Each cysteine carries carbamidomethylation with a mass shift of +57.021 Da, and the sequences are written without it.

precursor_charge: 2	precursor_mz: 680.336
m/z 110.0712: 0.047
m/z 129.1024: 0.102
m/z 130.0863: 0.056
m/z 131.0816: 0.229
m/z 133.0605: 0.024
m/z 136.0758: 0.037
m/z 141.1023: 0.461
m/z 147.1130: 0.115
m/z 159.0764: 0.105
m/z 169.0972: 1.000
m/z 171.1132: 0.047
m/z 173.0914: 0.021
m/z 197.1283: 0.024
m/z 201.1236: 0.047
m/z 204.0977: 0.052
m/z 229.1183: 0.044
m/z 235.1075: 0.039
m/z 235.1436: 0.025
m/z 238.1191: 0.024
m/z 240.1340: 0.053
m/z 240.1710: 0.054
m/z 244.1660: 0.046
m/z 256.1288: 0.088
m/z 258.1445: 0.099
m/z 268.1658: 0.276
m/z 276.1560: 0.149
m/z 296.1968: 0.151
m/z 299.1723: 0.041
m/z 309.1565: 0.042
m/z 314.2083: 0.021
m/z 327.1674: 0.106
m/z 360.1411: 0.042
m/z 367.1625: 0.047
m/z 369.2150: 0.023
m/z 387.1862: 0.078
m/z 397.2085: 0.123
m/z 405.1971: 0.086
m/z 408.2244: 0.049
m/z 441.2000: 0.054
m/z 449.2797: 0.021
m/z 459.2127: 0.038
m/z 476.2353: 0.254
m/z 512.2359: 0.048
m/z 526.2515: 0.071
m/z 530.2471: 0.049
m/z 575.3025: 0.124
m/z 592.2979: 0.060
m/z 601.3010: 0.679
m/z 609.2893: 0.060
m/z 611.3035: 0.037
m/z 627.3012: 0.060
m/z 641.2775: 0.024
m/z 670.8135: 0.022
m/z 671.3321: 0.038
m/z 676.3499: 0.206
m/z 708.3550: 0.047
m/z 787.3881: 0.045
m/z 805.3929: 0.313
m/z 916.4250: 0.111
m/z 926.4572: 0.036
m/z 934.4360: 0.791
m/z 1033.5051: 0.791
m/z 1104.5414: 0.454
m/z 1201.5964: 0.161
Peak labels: {"y1": 147.1130, "y2": 276.1560, "y3": 405.1971, "y4": 476.2353, "y5": 575.3025, "y6": 676.3499, "y7": 805.3929, "y8": 934.4360, "y9": 1033.5051, "y10": 1104.5414, "y11": 1201.5964, "y11^2+": 601.3010, "b2": 159.0764, "b3": 256.1288, "b4": 327.1674, "y1-18": 129.1024, "y1-17": 130.0863, "y2-18": 258.1445, "y3-18": 387.1862, "y4-17": 459.2127, "y7-18": 787.3881, "y8-18": 916.4250, "y11-18^2+": 592.2979, "b3-18": 238.1191, "b4-18": 309.1565, "b5-18": 408.2244, "a2": 131.0816, "a4": 299.1723, "precursor-18^2+": 671.3321, "int AP-28": 141.1023, "int AP": 169.0972, "int AV": 171.1132, "int TV": 201.1236, "int VE": 229.1183, "int APA": 240.1340, "int PAV": 268.1658, "int EET": 360.1411, "int PAVE": 397.2085, "int PAVEE": 526.2515, "int PAVEET": 627.3012}
Proposed sequence: SAPAVEETVAEEK (prob. 0.99)
Calculated monoisotopic mass: 1358.6565 Da
Backbone bonds with an ion: 11 of 12
Protein: Uncharacterized protein (LOC101250018, A0A3Q7HGQ3)
Species: Solanum lycopersicum

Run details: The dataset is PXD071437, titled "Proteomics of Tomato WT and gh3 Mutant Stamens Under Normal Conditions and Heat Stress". This one is from Solanum lycopersicum. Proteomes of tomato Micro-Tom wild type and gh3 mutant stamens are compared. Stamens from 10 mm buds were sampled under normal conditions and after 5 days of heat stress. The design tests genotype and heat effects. Conditions of this sample: strain: Micro-Tom; material: stamens from 10 mm floral buds. The peptides result from digestion with trypsin. The instrument was Q Exactive.